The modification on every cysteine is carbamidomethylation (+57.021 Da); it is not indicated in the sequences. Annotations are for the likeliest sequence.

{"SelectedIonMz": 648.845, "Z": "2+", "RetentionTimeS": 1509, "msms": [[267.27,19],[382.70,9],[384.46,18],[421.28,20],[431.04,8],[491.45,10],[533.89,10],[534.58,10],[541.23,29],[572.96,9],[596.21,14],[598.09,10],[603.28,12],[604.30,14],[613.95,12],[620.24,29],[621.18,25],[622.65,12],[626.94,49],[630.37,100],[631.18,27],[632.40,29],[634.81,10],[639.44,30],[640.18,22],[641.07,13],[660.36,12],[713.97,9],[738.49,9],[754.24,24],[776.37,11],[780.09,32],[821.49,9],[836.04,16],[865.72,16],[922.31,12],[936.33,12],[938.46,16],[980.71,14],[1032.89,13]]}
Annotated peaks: prec-18^2 at 640.18
Suggested sequence: NTFATTLSTNVK
P(correct): 60%
Competing matches: none
Measured neutral mass: 1295.675 Da

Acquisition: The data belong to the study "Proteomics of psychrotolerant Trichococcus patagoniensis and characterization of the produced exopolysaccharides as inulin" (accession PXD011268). This sample is of Trichococcus patagoniensis origin. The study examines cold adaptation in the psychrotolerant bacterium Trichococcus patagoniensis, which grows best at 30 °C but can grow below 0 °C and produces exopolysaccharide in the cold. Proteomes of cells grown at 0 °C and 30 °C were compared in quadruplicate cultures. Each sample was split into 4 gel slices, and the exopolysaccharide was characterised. Experimental condition: strain: DSM 18806T; material: cells; treatment: growth at 0 °C; extract: French press lysate, in-gel tryptic digest; fraction: gel slice b. For digestion, trypsin was used. The measurements used LTQ Orbitrap as the mass spectrometer and CID for fragmentation. Fragment m/z values are accurate only to about 0.5.